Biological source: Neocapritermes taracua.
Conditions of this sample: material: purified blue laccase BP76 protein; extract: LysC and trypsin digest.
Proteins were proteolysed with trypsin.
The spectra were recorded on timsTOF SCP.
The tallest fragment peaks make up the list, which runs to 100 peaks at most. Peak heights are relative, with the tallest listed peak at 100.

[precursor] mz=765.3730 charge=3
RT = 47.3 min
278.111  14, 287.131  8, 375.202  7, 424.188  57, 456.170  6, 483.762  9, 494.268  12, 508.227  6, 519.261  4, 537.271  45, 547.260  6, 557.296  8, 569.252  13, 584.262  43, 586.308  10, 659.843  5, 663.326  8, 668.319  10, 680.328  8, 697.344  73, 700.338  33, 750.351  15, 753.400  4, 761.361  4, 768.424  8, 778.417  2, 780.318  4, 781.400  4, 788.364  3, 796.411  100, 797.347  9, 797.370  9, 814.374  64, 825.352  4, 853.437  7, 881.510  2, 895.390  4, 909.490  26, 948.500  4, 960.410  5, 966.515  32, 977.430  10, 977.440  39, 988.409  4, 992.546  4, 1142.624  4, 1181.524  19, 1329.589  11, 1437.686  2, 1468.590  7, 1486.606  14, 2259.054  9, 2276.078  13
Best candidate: KPDENIVLGFGFYNYLHGPN (99%)
Mods: none
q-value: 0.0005
Source protein: Laccase BP76 (A0A0S3AND7)
Protein positions: 427-446
Neutral mass: 2293.097 Da
Termini: one end was not made by the enzyme
Annotated peaks: 278.11 is YN internal; 287.13 is y3; 375.20 is LGFG internal; 424.19 is y4; 456.17 is PDEN internal; 483.76 is b9(2+); 537.27 is y5; 557.30 is b10(2+); 569.25 is PDENI internal; 584.26 is b5; 668.32 is PDENIV internal; 697.34 is b6; 700.34 is y6; 796.41 is b7; 797.35 is y7-NH3; 814.37 is y7; 909.49 is b8; 948.50 is b9-H2O; 960.41 is y8-NH3; 966.52 is b9; 977.44 is y8; 1181.52 is y10